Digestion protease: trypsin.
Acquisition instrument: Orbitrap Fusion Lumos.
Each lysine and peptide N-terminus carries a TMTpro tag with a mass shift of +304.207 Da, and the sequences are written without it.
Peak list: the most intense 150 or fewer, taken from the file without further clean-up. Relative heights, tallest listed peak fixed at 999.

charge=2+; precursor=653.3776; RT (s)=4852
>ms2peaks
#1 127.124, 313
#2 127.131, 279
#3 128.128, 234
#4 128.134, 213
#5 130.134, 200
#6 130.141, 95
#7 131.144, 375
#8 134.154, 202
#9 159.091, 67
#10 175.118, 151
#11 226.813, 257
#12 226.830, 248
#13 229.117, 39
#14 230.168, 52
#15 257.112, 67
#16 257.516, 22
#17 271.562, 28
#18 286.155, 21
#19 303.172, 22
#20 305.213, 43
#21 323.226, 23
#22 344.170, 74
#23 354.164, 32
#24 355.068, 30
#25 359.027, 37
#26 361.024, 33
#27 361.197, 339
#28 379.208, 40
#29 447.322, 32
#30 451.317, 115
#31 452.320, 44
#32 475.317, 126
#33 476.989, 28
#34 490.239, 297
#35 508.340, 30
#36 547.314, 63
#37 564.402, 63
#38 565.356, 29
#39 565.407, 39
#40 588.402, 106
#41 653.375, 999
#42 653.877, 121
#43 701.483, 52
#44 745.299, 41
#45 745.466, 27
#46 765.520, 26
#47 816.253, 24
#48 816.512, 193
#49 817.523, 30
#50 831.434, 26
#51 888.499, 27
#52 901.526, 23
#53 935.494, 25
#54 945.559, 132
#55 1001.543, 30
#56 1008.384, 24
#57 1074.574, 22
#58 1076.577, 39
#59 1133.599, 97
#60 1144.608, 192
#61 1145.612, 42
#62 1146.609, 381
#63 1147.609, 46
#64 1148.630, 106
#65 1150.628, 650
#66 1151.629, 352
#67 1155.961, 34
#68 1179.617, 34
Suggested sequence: GLLLDEWR
Confidence: 99%
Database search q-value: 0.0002; Order not shown by the fragments: G1-L2
Assigned peaks:
m/z 175.118: y(1)
m/z 361.197: y(2)
m/z 490.239: y(3)
m/z 831.434: y(6)
m/z 475.317: b(2)
m/z 588.402: b(3)
m/z 701.483: b(4)
m/z 816.512: b(5)
m/z 945.559: b(6)
m/z 344.170: y(2)-NH3
m/z 447.322: a(2)
m/z 653.375: precursor^2
m/z 159.091: imm W
m/z 305.213: cleaved tag
m/z 127.124: reporter ion
m/z 127.131: reporter ion
m/z 128.128: reporter ion
m/z 128.134: reporter ion
m/z 130.134: reporter ion
m/z 130.141: reporter ion
m/z 131.144: reporter ion
m/z 134.154: reporter ion
m/z 653.877: precursor^2 iso1